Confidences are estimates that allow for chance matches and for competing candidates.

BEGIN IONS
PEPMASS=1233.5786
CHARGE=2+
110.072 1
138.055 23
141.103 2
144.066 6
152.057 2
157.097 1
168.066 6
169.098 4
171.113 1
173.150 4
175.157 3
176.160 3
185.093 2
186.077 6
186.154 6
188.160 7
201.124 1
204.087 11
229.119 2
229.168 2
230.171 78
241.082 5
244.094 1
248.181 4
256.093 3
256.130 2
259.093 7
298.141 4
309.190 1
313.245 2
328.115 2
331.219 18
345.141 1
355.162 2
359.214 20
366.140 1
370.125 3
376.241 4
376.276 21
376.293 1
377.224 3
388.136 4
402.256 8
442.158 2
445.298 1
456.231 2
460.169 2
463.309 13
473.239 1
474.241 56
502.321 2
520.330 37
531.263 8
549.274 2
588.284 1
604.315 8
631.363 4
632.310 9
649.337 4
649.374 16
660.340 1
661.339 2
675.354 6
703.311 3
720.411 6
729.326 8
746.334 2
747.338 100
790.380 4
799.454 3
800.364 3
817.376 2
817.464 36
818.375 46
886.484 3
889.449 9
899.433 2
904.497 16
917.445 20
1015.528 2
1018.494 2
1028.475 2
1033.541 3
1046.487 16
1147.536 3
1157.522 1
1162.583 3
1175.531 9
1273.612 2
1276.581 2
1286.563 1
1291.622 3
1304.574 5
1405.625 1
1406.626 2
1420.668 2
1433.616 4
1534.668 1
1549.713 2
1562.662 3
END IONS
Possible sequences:
1. [TMT6plex]-EN[Deamidated]GTDAVQ[Deamidated]EEEESPAEGSK[TMT6plex] (confidence 99%)
Modifications: a TMT 6/10/11-plex tag on the N-terminus, deamidation on N2, deamidation on Q8 and a TMT 6/10/11-plex tag on K19
Formula: C95[13C]8H162N22[15N]2O45
Calculated mass: 2465.1335 Da
Explained intensity: 82%
Cleavages seen: 18 of 18
Protein: Hypoxia up-regulated protein 1 (Hyou1, Q9JKR6)
Position in protein: 595-613
Species: Mus musculus
Neutral mass: 2465.143 Da
Order taken from the database: none
Ions assigned: 141.103 = PA-28 internal; 157.097 = SP-28 internal; 169.098 = PA internal; 171.113 = AV internal; 185.093 = SP internal; 201.124 = VQ[Deamidated]-28 internal; 229.119 = VQ[Deamidated] internal; 230.171 = tag ion; 241.082 = Q[Deamidated]E-18 internal; 256.130 = SPA internal; 259.093 = Q[Deamidated]E internal; 298.141 = PAE internal; 331.219 = a1; 345.141 = GTDA internal; 355.162 = PAEG internal; 359.214 = b1; 370.125 = Q[Deamidated]EE-18 internal; 376.276 = y1; 388.136 = Q[Deamidated]EE internal; 445.298 = y2-18; 456.231 = b2-18; 463.309 = y2; 474.241 = b2; 502.321 = y3-18; 520.330 = y3; 531.263 = b3; 604.315 = a4; 631.363 = y4-18; 632.310 = b4; 649.374 = y4; 720.411 = y5; 729.326 = b5-18; 747.338 = b5; 790.380 = a6; 799.454 = y6-18; 800.364 = b6-18; 817.464 = y6; 818.375 = b6; 886.484 = y7-18; 889.449 = a7; 899.433 = b7-18; 904.497 = y7; 917.445 = b7; 1015.528 = y8-18; 1018.494 = a8; 1028.475 = b8-18; 1033.541 = y8; 1046.487 = b8; 1147.536 = a9; 1157.522 = b9-18; 1162.583 = y9; 1175.531 = b9; 1273.612 = y10-18; 1276.581 = a10; 1286.563 = b10-18; 1291.622 = y10; 1304.574 = b10; 1405.625 = a11; 1406.626 = a11 M+1; 1420.668 = y11; 1433.616 = b11; 1534.668 = a12; 1549.713 = y12; 1562.662 = b12

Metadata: This sample is of Mus musculus origin. Conditions of this sample: strain: C57BL/6J; material: pancreatic islets.